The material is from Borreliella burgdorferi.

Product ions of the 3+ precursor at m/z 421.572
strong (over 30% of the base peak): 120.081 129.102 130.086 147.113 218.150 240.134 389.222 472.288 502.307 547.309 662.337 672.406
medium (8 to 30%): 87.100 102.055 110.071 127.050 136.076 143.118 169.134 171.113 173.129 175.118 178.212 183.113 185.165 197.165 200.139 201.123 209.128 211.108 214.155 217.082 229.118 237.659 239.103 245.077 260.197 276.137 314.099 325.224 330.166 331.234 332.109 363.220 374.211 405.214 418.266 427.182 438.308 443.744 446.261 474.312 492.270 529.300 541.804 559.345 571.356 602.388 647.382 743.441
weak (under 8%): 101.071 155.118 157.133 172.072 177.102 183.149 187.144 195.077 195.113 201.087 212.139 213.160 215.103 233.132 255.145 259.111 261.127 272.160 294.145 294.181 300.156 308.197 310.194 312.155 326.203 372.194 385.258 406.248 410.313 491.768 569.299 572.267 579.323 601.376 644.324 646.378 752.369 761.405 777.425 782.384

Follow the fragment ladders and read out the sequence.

With m/z 421.572 and charge 3+, the precursor has a neutral mass of 1261.694 Da.

With water plus a proton (19.018) as the starting point, the y ladder from the C-terminus reads:
y1 147.113: +128.095 = K
y2 218.150: +71.037 = A
y3 331.234: +113.084 = L/I
y4 418.266: +87.032 = S
y5 547.309: +129.043 = E
y6 662.337: +115.028 = D
y7 761.405: +99.068 = V
Interval from the last y ion to the full peptide (MH+): 501.30 = a gap, left open

The b series is read from the N-terminus and starts from a proton (1.007):
b2 276.137: +275.130 = tentatively F + Q, or K + M(+15.99), order unknown
b3 389.222: +113.085 = L/I
b4 502.307: +113.085 = L/I
b5 601.376: +99.069 = V

Combined: (275.130 Da)LLVDESLAK. These steps give only the mass of each gap. Each L may be isoleucine.

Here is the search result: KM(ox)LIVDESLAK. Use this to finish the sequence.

Gap 275.130 -> KM(ox) (275.130)
Calculated mass 1261.695 Da; observed 1261.694 Da.

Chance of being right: 99%
Ion assignments: 102.055 [imm(E)], 129.102 [y1-H2O], 130.086 [y1-NH3], 147.113 [y1], 195.113 [b3++], 200.139 [y2-H2O], 201.123 [y2-NH3], 212.139 [b2-CH4SO], 218.150 [y2], 259.111 [b2-NH3], 272.160 [int SLA], 276.137 [b2], 312.155 [int ESL-H2O], 314.099 [int DES-H2O], 325.224 [b3-CH4SO], 330.166 [int ESL], 331.234 [y3], 332.109 [int DES], 372.194 [b3-NH3], 374.211 [int M(ox)LI], 389.222 [b3], 418.266 [y4], 438.308 [b4-CH4SO], 474.312 [a4], 502.307 [b4], 529.300 [y5-H2O], 547.309 [y5], 601.376 [b5], 644.324 [y6-H2O], 662.337 [y6], 761.405 [y7]